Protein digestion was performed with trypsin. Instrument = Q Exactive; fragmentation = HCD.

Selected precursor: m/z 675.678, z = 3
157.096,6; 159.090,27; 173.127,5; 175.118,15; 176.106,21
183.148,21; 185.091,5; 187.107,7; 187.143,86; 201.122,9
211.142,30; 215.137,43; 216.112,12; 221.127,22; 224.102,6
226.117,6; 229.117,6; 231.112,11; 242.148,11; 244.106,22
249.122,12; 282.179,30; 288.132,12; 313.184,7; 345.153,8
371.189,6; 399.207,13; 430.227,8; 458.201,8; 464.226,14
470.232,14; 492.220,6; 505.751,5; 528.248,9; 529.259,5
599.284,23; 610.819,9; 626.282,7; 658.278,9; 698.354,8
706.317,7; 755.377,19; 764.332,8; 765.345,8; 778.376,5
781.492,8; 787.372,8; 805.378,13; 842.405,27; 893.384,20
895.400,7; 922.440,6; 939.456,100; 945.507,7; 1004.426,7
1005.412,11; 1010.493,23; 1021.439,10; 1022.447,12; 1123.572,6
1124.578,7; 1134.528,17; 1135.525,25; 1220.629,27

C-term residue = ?
R, arginine.

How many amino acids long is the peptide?
Length: 19 residues.

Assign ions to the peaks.
  157.096 internal GV
  159.090 immonium W
  175.118 y1
  183.148 internal PL-CO
  185.091 internal PS
  211.142 internal PL
  216.112 internal GW-CO
  221.127 a2
  231.112 b2-H2O
  244.106 internal GW
  249.122 b2
  282.179 internal PLA
  288.132 b3-H2O
  345.153 internal TGW
  399.207 y3
  458.201 internal GWVD
  464.226 a4
  470.232 y9++
  492.220 b4
  505.751 y10++
  528.248 y4
  599.284 y5
  610.819 y12++
  698.354 y6
  706.317 b6
  755.377 y7
  787.372 b7-H2O
  805.378 b7
  842.405 y8
  922.440 y9-NH3
  939.456 y9
  1010.493 y10
  1123.572 y11
  1124.578 y11 isotope
  1220.629 y12

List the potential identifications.
FTGWVDVPLAPSGVAESHR, probability 99%